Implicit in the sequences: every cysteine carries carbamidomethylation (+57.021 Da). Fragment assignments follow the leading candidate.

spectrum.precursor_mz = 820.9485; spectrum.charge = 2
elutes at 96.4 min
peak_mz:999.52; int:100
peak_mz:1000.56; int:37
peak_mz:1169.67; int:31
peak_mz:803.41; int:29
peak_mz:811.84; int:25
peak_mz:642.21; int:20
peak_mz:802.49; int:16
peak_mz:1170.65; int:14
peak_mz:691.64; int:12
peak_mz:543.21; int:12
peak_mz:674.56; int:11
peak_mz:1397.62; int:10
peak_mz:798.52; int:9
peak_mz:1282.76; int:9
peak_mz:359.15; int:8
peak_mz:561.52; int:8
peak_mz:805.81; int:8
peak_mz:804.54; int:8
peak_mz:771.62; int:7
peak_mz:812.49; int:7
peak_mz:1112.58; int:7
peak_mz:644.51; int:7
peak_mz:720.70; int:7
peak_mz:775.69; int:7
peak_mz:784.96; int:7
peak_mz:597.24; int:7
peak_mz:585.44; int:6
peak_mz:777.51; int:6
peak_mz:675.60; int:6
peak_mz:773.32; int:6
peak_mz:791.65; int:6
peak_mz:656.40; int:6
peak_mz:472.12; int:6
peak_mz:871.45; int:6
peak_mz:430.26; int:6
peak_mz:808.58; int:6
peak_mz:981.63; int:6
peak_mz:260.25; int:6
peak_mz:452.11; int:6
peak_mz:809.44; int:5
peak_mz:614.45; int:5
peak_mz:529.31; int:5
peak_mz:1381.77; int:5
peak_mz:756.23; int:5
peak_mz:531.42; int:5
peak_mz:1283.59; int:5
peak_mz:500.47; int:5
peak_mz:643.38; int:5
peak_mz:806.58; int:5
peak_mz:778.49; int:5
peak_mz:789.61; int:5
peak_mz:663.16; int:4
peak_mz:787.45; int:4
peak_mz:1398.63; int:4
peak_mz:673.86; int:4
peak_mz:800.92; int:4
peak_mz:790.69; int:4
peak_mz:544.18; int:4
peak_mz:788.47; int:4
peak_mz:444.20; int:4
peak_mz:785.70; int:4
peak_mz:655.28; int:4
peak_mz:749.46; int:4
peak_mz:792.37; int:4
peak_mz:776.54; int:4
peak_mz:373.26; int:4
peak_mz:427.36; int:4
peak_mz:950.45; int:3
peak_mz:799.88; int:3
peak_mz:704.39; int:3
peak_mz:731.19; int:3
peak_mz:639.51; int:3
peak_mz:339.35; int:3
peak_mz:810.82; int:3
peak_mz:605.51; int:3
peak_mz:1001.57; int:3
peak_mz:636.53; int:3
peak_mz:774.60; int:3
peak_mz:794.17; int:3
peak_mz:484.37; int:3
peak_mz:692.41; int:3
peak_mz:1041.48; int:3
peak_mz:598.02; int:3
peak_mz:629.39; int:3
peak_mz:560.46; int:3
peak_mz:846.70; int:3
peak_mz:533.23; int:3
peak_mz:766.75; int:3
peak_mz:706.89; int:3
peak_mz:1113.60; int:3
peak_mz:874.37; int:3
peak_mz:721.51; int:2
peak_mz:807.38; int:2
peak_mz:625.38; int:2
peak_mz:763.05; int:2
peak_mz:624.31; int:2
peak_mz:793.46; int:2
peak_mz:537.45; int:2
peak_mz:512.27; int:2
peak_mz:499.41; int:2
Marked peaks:
m/z 531.42: y4
m/z 644.51: y5 +L
m/z 773.32: y6 +E
m/z 999.52: y8 +PE
m/z 1112.58: y9 +L
m/z 1169.67: y10 +G
m/z 1282.76: y11 +L
m/z 1381.77: y12 +V
m/z 691.64: y12++
m/z 359.15: b3 +VCV
m/z 472.12: b4 +L
m/z 529.31: b5 +G
m/z 642.21: b6 +L
m/z 1397.62: b12
m/z 624.31: b6-H2O
m/z 444.20: a4
m/z 614.45: a6
m/z 811.84: precursor-H2O++
m/z 643.38: b6 13C
m/z 1000.56: y8 13C
m/z 1113.60: y9 13C
m/z 1170.65: y10 13C
m/z 1283.59: y11 13C
m/z 1398.63: b12 13C
Possible sequences:
1. VCVLGLPEELMRPK: 99%
Modified residues: only the fixed ones
Molecular formula: C72H125N19O20S2
Calculated monoisotopic mass: 1639.8790 Da
Mass error: +2.1 ppm
Explained intensity: 47%
Cleavages seen: 9 of 13
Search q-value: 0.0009
Order not fixed by the main ion series: V1-C2, P7-E8, M11-R12, P13-K14

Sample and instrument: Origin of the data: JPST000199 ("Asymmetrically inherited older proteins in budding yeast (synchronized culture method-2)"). The origin of the sample is Saccharomyces cerevisiae. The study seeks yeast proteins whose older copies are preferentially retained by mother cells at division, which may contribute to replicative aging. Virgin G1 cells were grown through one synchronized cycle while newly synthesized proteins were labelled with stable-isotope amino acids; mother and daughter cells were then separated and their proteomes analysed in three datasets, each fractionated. The digesting enzyme was trypsin. Data acquired on LTQ Orbitrap. Fragments were measured at unit resolution, so match them within 0.5 m/z.